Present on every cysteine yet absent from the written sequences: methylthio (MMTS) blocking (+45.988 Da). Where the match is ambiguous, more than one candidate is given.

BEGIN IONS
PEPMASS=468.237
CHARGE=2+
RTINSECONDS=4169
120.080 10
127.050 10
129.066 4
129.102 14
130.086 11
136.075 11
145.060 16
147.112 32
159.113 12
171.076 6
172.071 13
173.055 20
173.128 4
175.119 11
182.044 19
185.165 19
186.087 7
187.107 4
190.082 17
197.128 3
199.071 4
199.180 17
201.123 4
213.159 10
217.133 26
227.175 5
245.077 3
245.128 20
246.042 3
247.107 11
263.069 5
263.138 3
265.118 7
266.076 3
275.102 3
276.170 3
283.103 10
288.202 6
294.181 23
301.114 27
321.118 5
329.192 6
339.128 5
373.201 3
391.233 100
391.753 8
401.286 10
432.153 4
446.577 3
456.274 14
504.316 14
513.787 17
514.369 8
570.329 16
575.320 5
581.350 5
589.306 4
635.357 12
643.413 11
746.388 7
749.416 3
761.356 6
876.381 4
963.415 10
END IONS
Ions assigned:
  147.112 y1
  294.181 y2
  391.233 y3
  504.316 y4
  635.357 y5
  173.055 b2
  301.114 b3
  432.153 b4
  129.102 y1-18
  130.086 y1-17
  276.170 y2-18
  746.388 y6-17
  283.103 b3-18
  145.060 a2
  186.087 int. GQ
  217.133 int. PF-28
  245.128 int. PF
  120.080 immonium F
Candidate: DGQMIPFK
ID confidence: firm
Modified residues: none; Elemental formula: C42H66N10O12S; Intensity explained: 50%; Bonds covered: 6 of 7; Species: Marchantia polymorpha; Observed mass: 934.459 Da; Residues whose order the peaks leave open: D1-G2

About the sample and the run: The origin of the sample is Marchantia polymorpha. The protein sample was treated with trypsin for digestion. Recorded with HCD fragmentation (instrument: Orbitrap Exploris 480).